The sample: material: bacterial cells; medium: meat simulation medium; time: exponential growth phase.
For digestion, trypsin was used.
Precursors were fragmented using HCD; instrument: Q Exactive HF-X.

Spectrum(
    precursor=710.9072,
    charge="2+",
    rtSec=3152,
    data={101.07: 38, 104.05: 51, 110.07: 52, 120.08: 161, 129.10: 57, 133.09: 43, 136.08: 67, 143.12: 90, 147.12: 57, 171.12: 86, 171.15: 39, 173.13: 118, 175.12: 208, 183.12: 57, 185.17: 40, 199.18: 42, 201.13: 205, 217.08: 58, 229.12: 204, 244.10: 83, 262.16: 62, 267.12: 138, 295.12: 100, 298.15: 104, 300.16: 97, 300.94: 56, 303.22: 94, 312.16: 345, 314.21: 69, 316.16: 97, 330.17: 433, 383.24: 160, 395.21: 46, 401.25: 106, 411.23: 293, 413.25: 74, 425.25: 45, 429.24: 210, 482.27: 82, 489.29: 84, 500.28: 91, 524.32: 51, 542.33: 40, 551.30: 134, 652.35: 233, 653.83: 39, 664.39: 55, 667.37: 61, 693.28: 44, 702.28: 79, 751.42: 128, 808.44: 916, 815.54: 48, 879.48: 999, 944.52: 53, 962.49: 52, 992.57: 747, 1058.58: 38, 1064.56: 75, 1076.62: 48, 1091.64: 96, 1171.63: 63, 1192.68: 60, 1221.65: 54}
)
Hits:
#1 LDTVIAGVYNISR - secure
Mods: none
Chemical formula: C63H105N17O20
Observed mass: 1419.800 Da
Stretches of unproven order: L1-D2, N10-I11
Annotated peaks: y1 175.12 | y2 262.16 | y4 489.29 | y5 652.35 | y6 751.42 | y7 808.44 | y8 879.48 | y9 992.57 | y10 1091.64 | y11 1192.68 | b2 229.12 | b3 330.17 | b4 429.24 | b5 542.33 | b3-H2O 312.16 | b4-H2O 411.23 | b5-H2O 524.32 | a2 201.13 | internal DT 217.08 | internal DTV-H2O 298.15 | internal TVI 314.21 | internal DTV 316.16 | Y immonium 136.08